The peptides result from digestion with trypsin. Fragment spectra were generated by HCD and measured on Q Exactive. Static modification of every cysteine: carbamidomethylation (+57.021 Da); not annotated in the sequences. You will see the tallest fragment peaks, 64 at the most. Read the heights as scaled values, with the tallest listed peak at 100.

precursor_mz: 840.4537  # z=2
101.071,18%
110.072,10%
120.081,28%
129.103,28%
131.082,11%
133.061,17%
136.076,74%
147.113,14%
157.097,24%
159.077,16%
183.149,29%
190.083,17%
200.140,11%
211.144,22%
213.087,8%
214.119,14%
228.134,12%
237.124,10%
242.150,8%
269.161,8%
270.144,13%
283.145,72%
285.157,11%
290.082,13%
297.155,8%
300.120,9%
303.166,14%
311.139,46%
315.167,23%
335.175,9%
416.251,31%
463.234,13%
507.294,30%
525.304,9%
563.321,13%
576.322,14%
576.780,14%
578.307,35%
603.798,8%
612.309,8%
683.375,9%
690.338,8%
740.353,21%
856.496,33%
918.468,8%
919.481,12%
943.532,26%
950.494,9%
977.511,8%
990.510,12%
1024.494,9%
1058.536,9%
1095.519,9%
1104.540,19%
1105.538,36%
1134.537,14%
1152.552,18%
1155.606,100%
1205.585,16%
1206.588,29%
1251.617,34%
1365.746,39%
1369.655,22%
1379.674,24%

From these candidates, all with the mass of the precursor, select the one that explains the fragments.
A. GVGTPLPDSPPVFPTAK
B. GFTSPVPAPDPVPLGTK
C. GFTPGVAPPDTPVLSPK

Option A: GVGTPLPDSPPVFPTAK. Matched b and y ions: 13 for A, 1 for B and 1 for C.

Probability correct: 0.99
Assigned peaks:
* 147.113 = y1
* 416.251 = y4
* 563.321 = y5
* 856.496 = y8
* 943.532 = y9
* 1155.606 = y11
* 578.307 = y11++
* 1365.746 = y13
* 683.375 = y13++
* 157.097 = b2
* 214.119 = b3
* 315.167 = b4
* 525.304 = b6
* 200.140 = y2-H2O
* 297.155 = b4-H2O
* 507.294 = b6-H2O
* 129.103 = a2
* 270.144 = internal PTA
* 300.120 = internal PDS
* 120.081 = imm F